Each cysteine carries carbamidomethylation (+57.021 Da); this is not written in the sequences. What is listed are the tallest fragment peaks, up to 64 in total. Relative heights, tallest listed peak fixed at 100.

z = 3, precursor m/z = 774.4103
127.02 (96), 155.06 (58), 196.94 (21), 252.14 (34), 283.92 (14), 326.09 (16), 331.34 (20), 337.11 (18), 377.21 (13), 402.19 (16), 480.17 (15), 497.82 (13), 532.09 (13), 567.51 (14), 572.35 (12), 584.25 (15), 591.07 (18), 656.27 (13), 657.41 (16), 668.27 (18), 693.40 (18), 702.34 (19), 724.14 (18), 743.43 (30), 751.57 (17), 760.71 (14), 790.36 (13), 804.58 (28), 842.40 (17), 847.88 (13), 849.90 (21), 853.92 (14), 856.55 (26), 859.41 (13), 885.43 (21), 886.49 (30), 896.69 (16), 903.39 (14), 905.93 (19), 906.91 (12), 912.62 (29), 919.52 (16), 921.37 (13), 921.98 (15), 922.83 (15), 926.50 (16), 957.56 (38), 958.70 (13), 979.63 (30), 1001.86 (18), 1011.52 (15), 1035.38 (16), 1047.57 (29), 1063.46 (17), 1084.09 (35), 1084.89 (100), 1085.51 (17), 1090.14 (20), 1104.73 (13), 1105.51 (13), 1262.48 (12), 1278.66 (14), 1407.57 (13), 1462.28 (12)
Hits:
#1 GPPLDAYSIQGQHTISPLDLAK (very high)
Elemental formula: C104H165N27O33
Theoretical neutral mass: 2320.2063 Da
Intensity explained: 35%
Protein's organism: Homo sapiens
Order not fixed by the main ion series: G1-P2, L4-D5, S8-H13, P17-D19, L20-K22
Marked peaks:
mz,ion
127.02,a2
155.06,b2
957.56,y9
1084.09,y20++
252.14,b3
743.43,y7
912.62,y17-H2O++
804.58,y15++
856.55,y8
331.34,y3
591.07,y16+++
921.98,y17++
480.17,b5
656.27,y6
790.36,b15++
958.70,y9 iso1

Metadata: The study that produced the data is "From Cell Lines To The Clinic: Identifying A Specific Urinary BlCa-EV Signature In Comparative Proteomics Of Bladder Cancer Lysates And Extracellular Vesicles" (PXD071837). This one is from Homo sapiens. Peptides were generated by digestion with trypsin. MS/MS on Orbitrap Eclipse, fragmentation by HCD. The fragment scans are low resolution (about ±0.5 m/z).